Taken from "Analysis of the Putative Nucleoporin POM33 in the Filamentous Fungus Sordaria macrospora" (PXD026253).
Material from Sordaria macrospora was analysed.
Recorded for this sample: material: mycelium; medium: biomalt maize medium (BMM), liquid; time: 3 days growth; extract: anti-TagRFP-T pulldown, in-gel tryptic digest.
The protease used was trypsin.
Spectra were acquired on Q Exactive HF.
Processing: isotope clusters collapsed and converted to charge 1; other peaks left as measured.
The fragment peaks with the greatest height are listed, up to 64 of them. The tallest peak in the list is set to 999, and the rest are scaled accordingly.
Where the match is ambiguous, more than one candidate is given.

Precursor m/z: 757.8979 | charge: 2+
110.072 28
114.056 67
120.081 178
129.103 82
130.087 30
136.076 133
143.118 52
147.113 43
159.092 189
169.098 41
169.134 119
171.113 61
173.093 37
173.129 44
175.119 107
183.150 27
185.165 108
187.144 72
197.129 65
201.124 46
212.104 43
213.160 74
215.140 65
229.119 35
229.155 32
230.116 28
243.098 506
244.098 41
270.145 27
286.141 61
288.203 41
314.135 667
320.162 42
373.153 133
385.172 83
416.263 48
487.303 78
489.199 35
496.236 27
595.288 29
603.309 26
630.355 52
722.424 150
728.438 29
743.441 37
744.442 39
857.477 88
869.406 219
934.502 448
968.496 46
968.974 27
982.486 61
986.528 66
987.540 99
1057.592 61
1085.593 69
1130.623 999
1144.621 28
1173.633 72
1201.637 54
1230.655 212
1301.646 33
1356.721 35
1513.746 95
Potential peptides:
  (+42.01)-AEAAPVPDSFITVR: very high, 99%
Mods: acetylation on the N-terminus
Calculated monoisotopic mass: 1513.7777 Da
Bonds covered: 7 of 13
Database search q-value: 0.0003
Protein match: N-acetyltransferase domain-containing protein (SMACR_04641, A0A8S8ZBM8)
Protein's organism: Sordaria macrospora
Measured neutral mass: 1513.781 Da
Residues whose order the peaks leave open: P5-V6, P7-D8, S9-V13
What each peak is:
110.072 28 ?
114.056 67 b1
120.081 178 immonium F
129.103 82 ?
130.087 30 ?
136.076 133 ?
143.118 52 ?
147.113 43 ?
159.092 189 ?
169.098 41 int(AP)
169.134 119 int(PV-CO)
171.113 61 ?
173.093 37 ?
173.129 44 int(TV-CO)
175.119 107 y1
183.150 27 ?
185.165 108 ?
187.144 72 int(IT-CO)
197.129 65 int(PV)
201.124 46 int(TV)
212.104 43 ?
213.160 74 ?
215.140 65 int(IT)
229.119 35 ?
229.155 32 ?
230.116 28 ?
243.098 506 b2
244.098 41 ?
270.145 27 ?
286.141 61 a3
288.203 41 ?
314.135 667 b3
320.162 42 ?
373.153 133 ?
385.172 83 b4
416.263 48 ?
487.303 78 ?
489.199 35 ?
496.236 27 ?
595.288 29 ?
603.309 26 ?
630.355 52 ?
722.424 150 y6
728.438 29 ?
743.441 37 ?
744.442 39 ?
857.477 88 ?
869.406 219 ?
934.502 448 y8
968.496 46 ?
968.974 27 ?
982.486 61 ?
986.528 66 ?
987.540 99 ?
1057.592 61 ?
1085.593 69 ?
1130.623 999 y10
1144.621 28 ?
1173.633 72 ?
1201.637 54 ?
1230.655 212 ?
1301.646 33 ?
1356.721 35 ?
1513.746 95 ?